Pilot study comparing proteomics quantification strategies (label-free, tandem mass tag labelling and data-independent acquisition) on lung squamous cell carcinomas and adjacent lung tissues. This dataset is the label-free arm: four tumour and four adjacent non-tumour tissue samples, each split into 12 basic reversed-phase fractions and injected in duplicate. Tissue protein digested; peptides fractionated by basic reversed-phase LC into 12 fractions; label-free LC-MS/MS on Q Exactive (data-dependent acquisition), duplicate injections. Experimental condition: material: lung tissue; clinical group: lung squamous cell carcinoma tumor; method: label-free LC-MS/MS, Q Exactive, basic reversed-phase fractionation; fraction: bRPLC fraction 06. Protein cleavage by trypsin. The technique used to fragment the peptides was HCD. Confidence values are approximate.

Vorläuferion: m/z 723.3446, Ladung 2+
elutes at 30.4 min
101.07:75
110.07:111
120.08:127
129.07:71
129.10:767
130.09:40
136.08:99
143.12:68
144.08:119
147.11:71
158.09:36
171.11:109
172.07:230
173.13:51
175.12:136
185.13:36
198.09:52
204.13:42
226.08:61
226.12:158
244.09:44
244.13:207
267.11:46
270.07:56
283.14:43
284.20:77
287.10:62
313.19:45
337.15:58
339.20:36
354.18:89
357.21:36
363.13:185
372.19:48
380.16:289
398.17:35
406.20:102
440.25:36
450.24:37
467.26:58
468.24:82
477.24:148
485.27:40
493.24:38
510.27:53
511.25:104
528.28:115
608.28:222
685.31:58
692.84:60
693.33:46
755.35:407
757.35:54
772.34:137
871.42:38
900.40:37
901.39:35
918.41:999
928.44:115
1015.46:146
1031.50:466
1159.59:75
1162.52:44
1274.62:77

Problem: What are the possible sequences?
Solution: [Carbamyl]-QDKIYFMAGSSR
Match confidence: very strong
Alternatives: none in contention

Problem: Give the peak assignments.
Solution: imm(Q) = 101.07, imm(F) = 120.08, internal-AG = 129.07, imm(Y) = 136.08, a1 = 144.08, y1-NH3 = 158.09, b1 = 172.07, y1 = 175.12, internal-DK = 244.13, b2-NH3 = 270.07, b2 = 287.10, internal-DKI = 357.21, b3-NH3 = 398.17, y4 = 406.20, y5 = 477.24, b4-H2O = 510.27, b4-NH3 = 511.25, b4 = 528.28, y6 = 608.28, y7 = 755.35, y8-H2O = 900.40, y8-NH3 = 901.39, y8 = 918.41, y9 = 1031.50, y10 = 1159.59, y11 = 1274.62

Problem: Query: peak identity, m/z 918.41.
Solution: Ion: y8. m/z: 918.41. Corresponds to the last 8 residues (YFMAGSSR), charge 1+.

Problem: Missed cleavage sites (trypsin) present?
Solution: Uncut after K3; total 1.

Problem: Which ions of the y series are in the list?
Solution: y1, y4, y5, y6, y7, y8, y9, y10 and y11.

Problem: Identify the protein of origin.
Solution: Endoplasmin (HSP90B1, P14625), residues 535 to 546.